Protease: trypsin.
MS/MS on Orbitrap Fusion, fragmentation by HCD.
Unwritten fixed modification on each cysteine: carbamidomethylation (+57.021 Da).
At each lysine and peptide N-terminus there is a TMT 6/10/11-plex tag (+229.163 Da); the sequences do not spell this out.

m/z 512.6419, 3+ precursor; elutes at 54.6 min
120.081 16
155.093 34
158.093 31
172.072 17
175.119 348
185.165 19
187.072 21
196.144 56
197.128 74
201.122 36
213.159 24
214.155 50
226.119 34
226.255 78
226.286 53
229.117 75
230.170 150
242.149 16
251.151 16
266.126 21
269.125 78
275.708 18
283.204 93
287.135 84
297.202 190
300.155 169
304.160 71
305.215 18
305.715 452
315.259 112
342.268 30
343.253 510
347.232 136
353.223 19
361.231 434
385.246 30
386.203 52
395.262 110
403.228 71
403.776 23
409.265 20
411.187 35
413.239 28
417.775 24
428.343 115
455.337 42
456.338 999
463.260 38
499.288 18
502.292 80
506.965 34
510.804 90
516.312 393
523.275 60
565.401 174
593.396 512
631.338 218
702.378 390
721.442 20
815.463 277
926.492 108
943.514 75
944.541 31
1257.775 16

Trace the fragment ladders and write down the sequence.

Precursor at m/z 512.6419 and 3+, hence neutral mass 1534.904 Da.

The y series is read from the C-terminus and starts from water plus a proton (19.018):
y1 175.119: +156.101 = R
y2 304.160: +129.041 = E
y3 403.228: +99.068 = V
y4 516.312: +113.084 = L/I
y5 631.338: +115.026 = D
y6 702.378: +71.040 = A
y7 815.463: +113.085 = L/I
y8 943.514: +128.051 = Q
From the last y ion to the intact peptide (MH+): 592.40 = a gap that this step does not resolve

Here is the b series, read from the N-terminus and starting from a proton (1.007):
b1 343.253: +342.246 = L/I with the terminal +229.16
b2 456.338: +113.085 = L/I
b3 593.396: +137.058 = H

Peptide: LLHQLADLVER | calculated mass: 1534.903 Da. The ladders do not distinguish L from I.

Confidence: 99%
What each peak is: 158.09 (y1-NH3) | 175.12 (y1) | 185.17 (internal LV-CO) | 187.07 (internal AD) | 201.12 (internal DL-CO) | 213.16 (internal LV) | 214.16 (internal QL-CO) | 229.12 (internal DL) | 230.17 (tag ion) | 242.15 (internal QL) | 251.15 (internal LH) | 266.13 (internal HQ) | 287.14 (y2-NH3) | 297.20 (b3++) | 300.16 (internal LAD) | 304.16 (y2) | 315.26 (a1) | 343.25 (b1) | 361.23 (b4++) | 386.20 (y3-NH3) | 403.23 (y3) | 409.27 (b5-NH3++) | 413.24 (internal LADL) | 417.78 (b5++) | 428.34 (a2) | 456.34 (b2) | 463.26 (y8-H2O++) | 499.29 (y4-NH3) | 502.29 (b7-NH3++) | 506.97 (parent-NH3+++) | 510.80 (b7++) | 516.31 (y4) | 565.40 (a3) | 593.40 (b3) | 631.34 (y5) | 702.38 (y6) | 815.46 (y7) | 926.49 (y8-NH3) | 943.51 (y8)